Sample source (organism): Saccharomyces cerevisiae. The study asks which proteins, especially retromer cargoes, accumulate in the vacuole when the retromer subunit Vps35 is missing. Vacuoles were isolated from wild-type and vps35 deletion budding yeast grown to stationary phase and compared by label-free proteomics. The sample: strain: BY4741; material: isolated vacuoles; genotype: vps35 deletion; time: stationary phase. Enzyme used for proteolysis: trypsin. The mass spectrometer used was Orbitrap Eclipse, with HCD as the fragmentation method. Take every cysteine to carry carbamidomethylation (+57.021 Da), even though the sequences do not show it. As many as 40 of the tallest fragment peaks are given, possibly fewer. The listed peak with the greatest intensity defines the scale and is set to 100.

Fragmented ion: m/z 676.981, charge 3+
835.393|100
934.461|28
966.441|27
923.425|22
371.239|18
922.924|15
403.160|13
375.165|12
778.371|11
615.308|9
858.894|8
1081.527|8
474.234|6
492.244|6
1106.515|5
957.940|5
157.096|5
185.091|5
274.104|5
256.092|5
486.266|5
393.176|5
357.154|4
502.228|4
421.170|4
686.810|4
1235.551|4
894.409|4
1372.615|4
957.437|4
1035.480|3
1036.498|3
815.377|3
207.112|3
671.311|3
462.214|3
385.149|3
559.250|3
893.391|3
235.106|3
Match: PSGASTGVHEALEMRDEDK [99%]
Modified residues: none; Calculated mass: 2027.9218 Da; Backbone bonds with an ion: 9 of 18; From protein: Enolase 2 (ENO2, P00925); Residues: 36-54; Order not shown by the fragments: T6-V8, L12-K19
Peak labels:
1035.48	y8
1106.52	y9 +A
1235.55	y10 +E
1372.62	y11 +H
686.81	y11 2+
815.38	y14 2+ +TGV
858.89	y15 2+ +S
894.41	y16 2+ +A
922.92	y17 2+ +G
966.44	y18 2+ +S
185.09	b2 +PS
923.43	b10
462.21	b10 2+
957.44	y18-H2O 2+
957.94	y18-NH3 2+
157.10	a2
671.31	parent-NH3 3+